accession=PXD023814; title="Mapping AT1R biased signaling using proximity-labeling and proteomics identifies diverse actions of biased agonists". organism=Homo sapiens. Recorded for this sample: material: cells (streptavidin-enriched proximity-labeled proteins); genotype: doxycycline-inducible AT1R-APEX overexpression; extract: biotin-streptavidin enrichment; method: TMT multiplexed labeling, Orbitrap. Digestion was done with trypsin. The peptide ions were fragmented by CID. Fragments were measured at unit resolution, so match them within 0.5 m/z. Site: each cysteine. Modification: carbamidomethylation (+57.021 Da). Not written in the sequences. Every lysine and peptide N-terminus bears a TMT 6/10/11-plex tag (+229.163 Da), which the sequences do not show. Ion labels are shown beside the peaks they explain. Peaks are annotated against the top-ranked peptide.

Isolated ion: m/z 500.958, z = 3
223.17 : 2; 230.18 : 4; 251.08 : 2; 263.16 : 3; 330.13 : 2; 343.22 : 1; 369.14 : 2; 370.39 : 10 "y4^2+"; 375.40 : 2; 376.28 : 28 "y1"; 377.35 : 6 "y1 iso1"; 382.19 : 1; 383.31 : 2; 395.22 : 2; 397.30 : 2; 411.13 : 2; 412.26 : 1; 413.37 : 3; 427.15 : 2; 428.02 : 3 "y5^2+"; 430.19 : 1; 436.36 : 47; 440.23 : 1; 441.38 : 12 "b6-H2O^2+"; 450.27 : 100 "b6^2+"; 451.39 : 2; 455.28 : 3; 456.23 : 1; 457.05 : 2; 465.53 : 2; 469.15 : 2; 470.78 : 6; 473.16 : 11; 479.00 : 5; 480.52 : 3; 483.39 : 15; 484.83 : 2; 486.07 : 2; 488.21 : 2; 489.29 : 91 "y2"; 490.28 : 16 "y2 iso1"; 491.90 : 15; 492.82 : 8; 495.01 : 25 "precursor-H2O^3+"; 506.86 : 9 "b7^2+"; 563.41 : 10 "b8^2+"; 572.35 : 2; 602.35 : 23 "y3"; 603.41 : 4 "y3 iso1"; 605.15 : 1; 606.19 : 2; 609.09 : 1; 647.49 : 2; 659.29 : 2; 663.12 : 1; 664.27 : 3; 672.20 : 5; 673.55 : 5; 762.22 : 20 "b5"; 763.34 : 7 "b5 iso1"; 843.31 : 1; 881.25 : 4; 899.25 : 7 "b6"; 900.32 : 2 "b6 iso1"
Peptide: LCSGDHILK - 99%
Formula: C60[13C]8H115N15[15N]2O18S | Backbone bonds with an ion: 5 of 8 | Protein: Multiple PDZ domain protein (MPDZ, O75970) | Organism: Homo sapiens | Measured neutral mass: 1499.852 Da